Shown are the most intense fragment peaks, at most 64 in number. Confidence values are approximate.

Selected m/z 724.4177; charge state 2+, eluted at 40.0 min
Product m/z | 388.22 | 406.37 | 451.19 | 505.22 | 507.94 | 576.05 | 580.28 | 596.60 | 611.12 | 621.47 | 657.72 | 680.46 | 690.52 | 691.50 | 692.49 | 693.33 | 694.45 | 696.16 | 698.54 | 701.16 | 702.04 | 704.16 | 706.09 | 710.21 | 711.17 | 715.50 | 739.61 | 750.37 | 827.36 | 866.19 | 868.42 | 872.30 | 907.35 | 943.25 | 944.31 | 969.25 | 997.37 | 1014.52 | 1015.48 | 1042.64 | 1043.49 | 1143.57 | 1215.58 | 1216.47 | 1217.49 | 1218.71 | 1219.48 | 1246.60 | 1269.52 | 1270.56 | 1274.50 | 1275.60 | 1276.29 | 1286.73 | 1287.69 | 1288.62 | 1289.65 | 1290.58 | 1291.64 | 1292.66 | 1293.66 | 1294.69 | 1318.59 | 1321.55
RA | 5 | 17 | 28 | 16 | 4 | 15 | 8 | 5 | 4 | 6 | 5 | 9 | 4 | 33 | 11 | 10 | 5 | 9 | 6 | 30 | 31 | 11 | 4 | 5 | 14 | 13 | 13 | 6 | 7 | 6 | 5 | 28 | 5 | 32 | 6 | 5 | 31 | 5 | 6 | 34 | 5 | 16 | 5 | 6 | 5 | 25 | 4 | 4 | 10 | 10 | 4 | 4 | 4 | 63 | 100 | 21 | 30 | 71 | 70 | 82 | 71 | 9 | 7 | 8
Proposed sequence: (tmtpro)-TVAYT(fo)EK(tmtpro), 90%
Mods: a TMTpro tag on the N-terminus, formylation on T5 and a TMTpro tag on K7
Monoisotopic mass: 1446.8215 Da
Precursor error: -0.5 ppm
Matched intensity: 21%
Cleavages seen: 5 of 6
Order taken from the database: Y4-T5
Assigned peaks: 451.19 -> y1; 580.28 -> y2; 872.30 -> y4; 943.25 -> y5; 1042.64 -> y6; 406.37 -> b1; 505.22 -> b2; 576.05 -> b3; 868.42 -> b5; 997.37 -> b6; 715.50 -> parent-H2O 2+; 944.31 -> y5 13C; 1043.49 -> y6 13C

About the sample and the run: Sample organism: Mus musculus. Peptides were produced with trypsin as the protease. Recorded with CID fragmentation (instrument: Orbitrap Eclipse). Fragment m/z values are accurate only to about 0.5.